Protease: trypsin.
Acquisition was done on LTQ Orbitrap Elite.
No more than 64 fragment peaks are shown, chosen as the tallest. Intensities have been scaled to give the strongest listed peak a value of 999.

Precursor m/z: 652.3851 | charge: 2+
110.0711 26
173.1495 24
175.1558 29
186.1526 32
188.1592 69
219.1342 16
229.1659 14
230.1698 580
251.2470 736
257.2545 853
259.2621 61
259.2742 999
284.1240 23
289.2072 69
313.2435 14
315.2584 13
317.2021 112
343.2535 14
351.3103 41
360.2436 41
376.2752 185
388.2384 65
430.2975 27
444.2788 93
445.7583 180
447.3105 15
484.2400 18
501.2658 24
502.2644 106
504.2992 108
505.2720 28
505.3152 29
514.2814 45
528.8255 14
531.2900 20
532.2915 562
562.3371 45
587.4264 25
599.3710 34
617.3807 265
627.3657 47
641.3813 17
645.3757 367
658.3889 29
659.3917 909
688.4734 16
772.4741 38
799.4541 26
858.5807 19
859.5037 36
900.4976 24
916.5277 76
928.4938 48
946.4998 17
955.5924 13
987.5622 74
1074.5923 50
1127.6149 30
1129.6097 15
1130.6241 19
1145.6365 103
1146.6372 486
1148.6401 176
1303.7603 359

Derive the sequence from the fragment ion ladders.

The precursor at m/z 652.3851 with charge 2+ has a neutral mass of 1302.756 Da.

The y ions, taken from the C-terminus, build up from water plus a proton (19.018):
y1 376.2752: +357.2574 = K(+229.16)
y2 505.3152: +129.0400 = E
y3 562.3371: +57.0219 = G
y4 659.3917: +97.0546 = P
y5 772.4741: +113.0824 = L/I
y6 859.5037: +87.0296 = S
y7 916.5277: +57.0240 = G
y8 987.5622: +71.0345 = A
From the final y ion to the full peptide (MH+): 316.20 = S with the terminal +229.16

Reading from the N-terminal end, the b series starts at a proton (1.007):
b1 317.2021: +316.1948 = S with the terminal +229.16
b2 388.2384: +71.0363 = A
b4 532.2915: +144.0531 = maybe G + S; order not shown
b5 645.3757: +113.0842 = L/I
b7 799.4541: +154.0784 = maybe G + P; order not shown
b8 928.4938: +129.0397 = E
The whole peptide (MH+ - H2O) lies 357.26 above the last b ion, matching K(+229.16)

[+229.1629]-SAGSIPGEK[+229.1629] matches; calculated mass 1302.755 Da. The steps do not tell L from I, so the letters chosen there are not shown by the ladders.

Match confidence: 0.99
Labelled peaks: 230.1698 -> tag ion, 284.1240 -> int. PGE, 289.2072 -> a1, 317.2021 -> b1, 360.2436 -> a2, 376.2752 -> y1, 388.2384 -> b2, 504.2992 -> a4, 505.3152 -> y2, 514.2814 -> b4-H2O, 532.2915 -> b4, 562.3371 -> y3, 617.3807 -> a5, 627.3657 -> b5-H2O, 641.3813 -> y4-H2O, 645.3757 -> b5, 659.3917 -> y4, 772.4741 -> y5, 799.4541 -> b7, 859.5037 -> y6, 900.4976 -> a8, 916.5277 -> y7, 928.4938 -> b8, 987.5622 -> y8, 1303.7603 -> prec